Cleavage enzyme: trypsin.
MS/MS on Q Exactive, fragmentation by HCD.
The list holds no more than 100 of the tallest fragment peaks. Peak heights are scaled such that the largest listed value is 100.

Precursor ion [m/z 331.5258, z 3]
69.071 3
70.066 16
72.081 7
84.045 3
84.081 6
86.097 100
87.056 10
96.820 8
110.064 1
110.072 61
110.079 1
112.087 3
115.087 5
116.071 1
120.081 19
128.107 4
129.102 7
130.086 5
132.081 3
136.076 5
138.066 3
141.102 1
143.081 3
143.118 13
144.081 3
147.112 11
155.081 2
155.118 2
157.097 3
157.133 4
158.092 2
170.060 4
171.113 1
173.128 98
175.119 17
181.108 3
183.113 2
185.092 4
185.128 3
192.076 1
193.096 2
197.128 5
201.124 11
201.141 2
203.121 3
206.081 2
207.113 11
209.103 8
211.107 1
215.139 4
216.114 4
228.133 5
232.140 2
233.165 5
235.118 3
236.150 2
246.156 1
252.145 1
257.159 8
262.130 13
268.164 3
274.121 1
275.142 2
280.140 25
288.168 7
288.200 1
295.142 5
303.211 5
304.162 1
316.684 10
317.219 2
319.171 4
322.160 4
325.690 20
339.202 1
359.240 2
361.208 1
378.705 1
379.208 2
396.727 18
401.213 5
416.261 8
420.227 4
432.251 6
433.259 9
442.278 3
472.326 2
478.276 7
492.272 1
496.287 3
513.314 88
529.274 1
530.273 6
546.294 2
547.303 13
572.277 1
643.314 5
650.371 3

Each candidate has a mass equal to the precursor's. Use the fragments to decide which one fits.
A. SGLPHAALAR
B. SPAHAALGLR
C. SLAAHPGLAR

C - SLAAHPGLAR.

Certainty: secure, 99%
Identified fragments: 175.12 y1 | 246.16 y2 | 359.24 y3 | 416.26 y4 | 513.31 y5 | 257.16 y5 2+ | 650.37 y6 | 325.69 y6 2+ | 361.21 y7 2+ | 396.73 y8 2+ | 201.12 b2 | 158.09 y1-NH3 | 496.29 y5-NH3 | 183.11 b2-H2O | 173.13 a2 | 115.09 int AA-CO | 143.08 int AA | 143.12 int GL-CO | 155.08 int PG | 157.13 int LA-CO | 171.11 int GL | 181.11 int AH-CO | 185.13 int LA | 209.10 int AH | 235.12 int HP | 268.16 int PGL | 280.14 int AAH | 339.20 int PGLA | 70.07 immonium P | 86.10 immonium L/I | 110.07 immonium H | 112.09 immonium R-NH3